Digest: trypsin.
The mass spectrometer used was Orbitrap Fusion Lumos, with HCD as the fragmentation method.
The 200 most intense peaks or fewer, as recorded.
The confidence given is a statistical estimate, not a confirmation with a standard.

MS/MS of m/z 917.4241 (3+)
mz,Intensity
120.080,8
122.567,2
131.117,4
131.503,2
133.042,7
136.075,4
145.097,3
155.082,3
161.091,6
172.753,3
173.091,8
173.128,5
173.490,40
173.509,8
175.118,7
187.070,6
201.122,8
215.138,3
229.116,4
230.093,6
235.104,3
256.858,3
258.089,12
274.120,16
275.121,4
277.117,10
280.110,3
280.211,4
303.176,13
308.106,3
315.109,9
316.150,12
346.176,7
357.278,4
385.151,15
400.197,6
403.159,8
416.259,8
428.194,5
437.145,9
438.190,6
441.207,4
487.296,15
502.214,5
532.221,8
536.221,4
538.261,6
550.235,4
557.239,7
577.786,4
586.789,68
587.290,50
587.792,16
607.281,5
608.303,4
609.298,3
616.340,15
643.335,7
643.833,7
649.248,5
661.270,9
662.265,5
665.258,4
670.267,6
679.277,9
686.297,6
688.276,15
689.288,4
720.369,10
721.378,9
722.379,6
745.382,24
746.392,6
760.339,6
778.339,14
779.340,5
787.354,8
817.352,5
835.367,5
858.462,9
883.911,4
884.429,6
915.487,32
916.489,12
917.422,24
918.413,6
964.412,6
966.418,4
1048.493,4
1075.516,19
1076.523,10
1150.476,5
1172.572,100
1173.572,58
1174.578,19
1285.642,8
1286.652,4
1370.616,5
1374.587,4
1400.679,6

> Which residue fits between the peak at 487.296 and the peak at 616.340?
Observed 129.044, residue mass 129.043, matched to glutamate (E).

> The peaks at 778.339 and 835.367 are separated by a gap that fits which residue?
The match is glycine (G): gap 57.028, residue mass 57.021.

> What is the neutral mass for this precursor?
Subtract 1.00728 from the m/z and multiply the result by 3: 2749.250 Da.

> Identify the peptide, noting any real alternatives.
ELC(+57.02)FEVGEGESLDLPC(+57.02)GLEEAIQR
ID confidence: 99%
Alternative assignments: nothing close

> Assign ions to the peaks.
| m/z | ion |
|---|---|
| 1172.572 | y10 |
| 586.789 | y10 2+ |
| 1173.572 | y10 isotope |
| 587.290 | y10 2+ isotope |
| 915.487 | y8 |
| 745.382 | y6 |
| 917.422 | prec 3+ |
| 1174.578 | y10 2nd isotope |
| 1075.516 | y9 |
| 587.792 | y10 2+ 2nd isotope |
| 274.120 | internal-LC(+57.02) |
| 487.296 | y4 |
| 385.151 | b3-H2O |
| 616.340 | y5 |
| 778.339 | b6 |
| 303.176 | y2 |
| 916.489 | y8 isotope |
| 258.089 | internal-PC(+57.02) |
| 316.150 | internal-SLD |
| 277.117 | internal-FE |
| 1076.523 | y9 isotope |
| 437.145 | internal-C(+57.02)FE |
| 858.462 | y7 |
| 315.109 | internal-PC(+57.02)G |
| 679.277 | b5 |
| 661.270 | b5-H2O |
| 201.122 | internal-SL |
| 416.259 | y3 |
| 532.221 | b4-H2O |
| 120.080 | immonium F |
| 403.159 | b3 |
| 1285.642 | y11 |
| 643.335 | y11 2+ |
| 175.118 | y1 |
| 133.042 | immonium C(cam) |
| 557.239 | internal-PC(+57.02)GLE |
| 643.833 | y11 2+ isotope |
| 760.339 | b6-H2O |
| 538.261 | y9 2+ |
| 1400.679 | y12 |
| 187.070 | internal-GE |
| 964.412 | b8 |
| 230.093 | internal-PC(+57.02)-CO |
| 428.194 | internal-LPC(+57.02)G |
| 817.352 | b7-H2O |
| 835.367 | b7 |
| 779.340 | b6 isotope |
| 173.128 | internal-SL-CO |
| 1150.476 | b10 |
| 577.786 | y10-H2O 2+ |
| 1286.652 | y11 isotope |
| 229.116 | internal-EV |
| 550.235 | b4 |
| 275.121 | internal-LC(+57.02) isotope |
| 308.106 | internal-C(+57.02)F |
| 215.138 | a2 |
| 280.110 | internal-C(+57.02)F-CO |